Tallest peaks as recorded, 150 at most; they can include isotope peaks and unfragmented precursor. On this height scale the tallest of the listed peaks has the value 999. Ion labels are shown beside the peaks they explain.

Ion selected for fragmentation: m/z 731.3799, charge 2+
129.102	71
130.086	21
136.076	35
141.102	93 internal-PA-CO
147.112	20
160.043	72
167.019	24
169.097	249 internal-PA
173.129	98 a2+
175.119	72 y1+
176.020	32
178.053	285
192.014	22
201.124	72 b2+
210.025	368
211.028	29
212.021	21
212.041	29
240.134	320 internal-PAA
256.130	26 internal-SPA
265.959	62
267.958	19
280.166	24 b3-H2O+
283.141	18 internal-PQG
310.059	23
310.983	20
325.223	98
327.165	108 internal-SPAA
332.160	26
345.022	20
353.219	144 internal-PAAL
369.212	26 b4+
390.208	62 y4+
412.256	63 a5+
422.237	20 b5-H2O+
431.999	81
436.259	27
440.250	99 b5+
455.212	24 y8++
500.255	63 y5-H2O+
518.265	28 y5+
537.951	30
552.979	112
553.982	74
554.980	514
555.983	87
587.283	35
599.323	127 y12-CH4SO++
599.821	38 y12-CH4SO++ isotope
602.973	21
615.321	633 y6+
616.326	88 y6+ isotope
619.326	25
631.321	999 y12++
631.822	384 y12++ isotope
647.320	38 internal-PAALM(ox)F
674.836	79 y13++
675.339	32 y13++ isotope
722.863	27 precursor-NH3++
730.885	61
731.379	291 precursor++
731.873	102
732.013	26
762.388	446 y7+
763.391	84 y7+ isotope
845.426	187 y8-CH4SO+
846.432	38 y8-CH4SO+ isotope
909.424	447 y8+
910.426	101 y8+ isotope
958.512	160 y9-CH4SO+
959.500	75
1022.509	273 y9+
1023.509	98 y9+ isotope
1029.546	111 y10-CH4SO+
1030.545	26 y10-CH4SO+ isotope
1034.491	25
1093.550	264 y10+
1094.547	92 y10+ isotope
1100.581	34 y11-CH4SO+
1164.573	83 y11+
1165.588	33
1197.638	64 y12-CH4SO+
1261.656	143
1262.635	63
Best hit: ISPAALM(ox)FPQGSAR, 99%
Modifications: oxidation on M7
Theoretical neutral mass: 1460.7446 Da
Intensity explained: 71%
Bonds covered: 11 of 13
Organism: Pseudomonas aeruginosa
Precursor neutral mass: 1460.745 Da

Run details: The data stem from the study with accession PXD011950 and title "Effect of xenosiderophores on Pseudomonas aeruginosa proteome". Organism of origin: Pseudomonas aeruginosa PAO1. Recorded for this sample: strain: PAO1; material: cell lysate; medium: iron-starvation medium. The protease here was trypsin. The data come from Q Exactive.